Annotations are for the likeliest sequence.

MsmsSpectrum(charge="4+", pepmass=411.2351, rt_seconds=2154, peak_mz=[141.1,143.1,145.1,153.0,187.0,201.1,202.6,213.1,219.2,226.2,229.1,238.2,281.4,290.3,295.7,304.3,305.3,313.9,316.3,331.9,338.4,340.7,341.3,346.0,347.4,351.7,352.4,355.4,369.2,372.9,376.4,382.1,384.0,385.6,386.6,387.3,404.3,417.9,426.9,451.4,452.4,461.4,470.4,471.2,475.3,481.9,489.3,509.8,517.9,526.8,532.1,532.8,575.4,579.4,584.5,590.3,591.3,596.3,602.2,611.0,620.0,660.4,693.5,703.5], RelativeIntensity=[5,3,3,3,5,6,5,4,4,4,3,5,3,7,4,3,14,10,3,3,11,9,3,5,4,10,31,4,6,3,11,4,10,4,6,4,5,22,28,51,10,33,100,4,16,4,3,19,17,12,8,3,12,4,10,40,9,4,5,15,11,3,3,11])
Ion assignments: 451.4 is y1, 579.4 is y2, 340.7 is y3++, 426.9 is y5++, 470.4 is y6++, 526.8 is y7++, 584.5 is y8++, 620.0 is y9++, 404.3 is b1, 475.3 is b2, 590.3 is b3, 703.5 is b4, 352.4 is b4++, 417.9 is y5-H2O++, 461.4 is y6-H2O++, 517.9 is y7-H2O++, 575.4 is y8-H2O++, 611.0 is y9-H2O++, 376.4 is a1, 452.4 is y1 M+1, 591.3 is b3 M+1
Possible identities:
1) (itraq8)-VADISGDTQK(itraq8) [99%]
Elemental formula: C56[13C]14H120N18[15N]2O24
Theoretical neutral mass: 1640.9195 Da
Precursor error: -5.0 ppm
Source protein: Staphylococcal nuclease domain-containing protein 1 (Snd1, Q66X93)
Location: 503-512
Measured neutral mass: 1640.911 Da
Residues the ladder does not order: G6-D7

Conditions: The sample is from Rattus rattus. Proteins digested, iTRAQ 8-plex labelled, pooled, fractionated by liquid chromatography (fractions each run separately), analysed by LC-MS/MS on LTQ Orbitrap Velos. Sample conditions: material: INS-1E insulinoma cells; strain: INS-1E. enzyme=trypsin. Setup: LTQ Orbitrap Velos, CID. MS2 resolution: low (0.5 m/z tolerance).